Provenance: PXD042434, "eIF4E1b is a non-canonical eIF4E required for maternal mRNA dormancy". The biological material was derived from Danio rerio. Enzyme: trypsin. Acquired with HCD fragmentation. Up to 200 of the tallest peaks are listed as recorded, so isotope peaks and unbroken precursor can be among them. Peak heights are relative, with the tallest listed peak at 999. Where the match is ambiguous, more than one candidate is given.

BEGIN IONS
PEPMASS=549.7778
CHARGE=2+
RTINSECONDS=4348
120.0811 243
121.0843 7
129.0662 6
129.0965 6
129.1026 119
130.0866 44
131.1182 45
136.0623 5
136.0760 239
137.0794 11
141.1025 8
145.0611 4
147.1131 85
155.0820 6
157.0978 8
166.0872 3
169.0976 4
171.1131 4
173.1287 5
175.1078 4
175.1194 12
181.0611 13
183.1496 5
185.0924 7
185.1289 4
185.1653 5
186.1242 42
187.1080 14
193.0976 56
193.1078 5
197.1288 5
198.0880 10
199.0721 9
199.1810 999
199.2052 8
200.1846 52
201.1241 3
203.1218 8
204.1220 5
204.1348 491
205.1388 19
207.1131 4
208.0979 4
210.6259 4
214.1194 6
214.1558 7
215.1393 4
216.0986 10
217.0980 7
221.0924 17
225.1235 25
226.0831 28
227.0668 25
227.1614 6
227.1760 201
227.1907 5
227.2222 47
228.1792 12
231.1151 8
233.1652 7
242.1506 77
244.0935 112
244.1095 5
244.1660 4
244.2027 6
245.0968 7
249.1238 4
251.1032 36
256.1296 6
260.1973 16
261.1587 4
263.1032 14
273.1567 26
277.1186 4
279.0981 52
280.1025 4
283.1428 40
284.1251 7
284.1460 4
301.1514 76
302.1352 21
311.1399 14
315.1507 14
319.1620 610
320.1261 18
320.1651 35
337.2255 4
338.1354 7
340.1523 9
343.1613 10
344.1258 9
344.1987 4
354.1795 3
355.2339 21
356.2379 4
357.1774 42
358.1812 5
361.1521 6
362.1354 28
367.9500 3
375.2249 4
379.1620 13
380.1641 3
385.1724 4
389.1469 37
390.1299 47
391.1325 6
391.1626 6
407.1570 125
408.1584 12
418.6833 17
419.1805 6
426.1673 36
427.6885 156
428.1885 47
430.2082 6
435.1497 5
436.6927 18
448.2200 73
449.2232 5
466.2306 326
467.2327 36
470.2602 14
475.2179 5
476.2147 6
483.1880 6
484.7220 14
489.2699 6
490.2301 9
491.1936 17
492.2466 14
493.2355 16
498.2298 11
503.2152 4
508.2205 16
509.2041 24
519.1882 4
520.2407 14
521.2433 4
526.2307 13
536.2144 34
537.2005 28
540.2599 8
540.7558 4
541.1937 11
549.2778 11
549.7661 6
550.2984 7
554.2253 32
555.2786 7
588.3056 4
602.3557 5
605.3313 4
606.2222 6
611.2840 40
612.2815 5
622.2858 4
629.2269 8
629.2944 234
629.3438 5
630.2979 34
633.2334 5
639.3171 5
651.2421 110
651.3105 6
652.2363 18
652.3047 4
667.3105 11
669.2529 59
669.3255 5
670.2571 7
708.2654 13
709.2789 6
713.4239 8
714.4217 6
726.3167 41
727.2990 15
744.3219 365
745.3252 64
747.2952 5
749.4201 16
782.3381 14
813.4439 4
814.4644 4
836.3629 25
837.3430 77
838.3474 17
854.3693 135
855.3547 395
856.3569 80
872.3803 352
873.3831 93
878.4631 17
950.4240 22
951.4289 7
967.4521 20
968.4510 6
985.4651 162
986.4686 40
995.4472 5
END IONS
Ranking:
1. LLQDYFN[Deamidated]GK 0.99
Molecular formula: C51H75N11O16
Calculated monoisotopic mass: 1097.5393 Da
Precursor error: +1.6 ppm
Bond coverage: 8 of 8
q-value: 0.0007
From protein: Heat shock cognate 71 kDa protein (hspa8, Q90473)
Protein positions: 349-357
Species: Danio rerio
Order taken from the database: none
Fragment assignments: a2 199.18, y3 319.16, y2 204.13, y7-NH3 855.35, y6 744.32, y7 872.38, y4 466.23, imm. F 120.08, imm. Y 136.08, y5 629.29, b2 227.18, y8 985.47, y7-H2O^2 427.69, y7-H2O 854.37, int. QDY 407.16, y1-H2O 129.10, int. QD 244.09, y7 iso1 873.38, y1 147.11, y7-NH3 iso1 856.36, int. LQ 242.15, y3-H2O 301.15, y4-H2O 448.22, y6 iso1 745.33, int. DY 279.10, a2 iso1 200.18, y7-H2O^2 iso1 428.19, y1-NH3 130.09, y2-H2O 186.12, int. LQD 357.18, y6-H2O 726.32, y8 iso1 986.47, int. YF-CO 283.14, int. DYF 426.17, int. DY-CO 251.10, y4 iso1 467.23, y3 iso1 320.17, y5 iso1 630.30, int. QDYF 554.23, b3 355.23, y3-NH3 302.14, y8-H2O 967.45, y2 iso1 205.14, y7^2 436.69, int. FN[Deamidated]G 320.13, y8^2 493.24, y6-NH3 727.30, y2-NH3 187.11, int. LQDY 520.24, int. YF 311.14, int. FN[Deamidated] 263.10, b4 470.26, y5^2 315.15, y8-NH3^2 484.72, int. QDY iso1 408.16, b2 iso1 228.18, int. DYFN[Deamidated] 541.19, imm. Y iso1 137.08, int. QD-CO 216.10, int. LQ-CO 214.16, imm. F iso1 121.08, int. YFN[Deamidated]G 483.19, y8-H2O iso1 968.45, y4-H2O iso1 449.22, int. LQD iso1 358.18, b3 iso1 356.24, int. LQDY iso1 521.24, b3-H2O 337.23, int. DY iso1 280.10, int. YF-CO iso1 284.15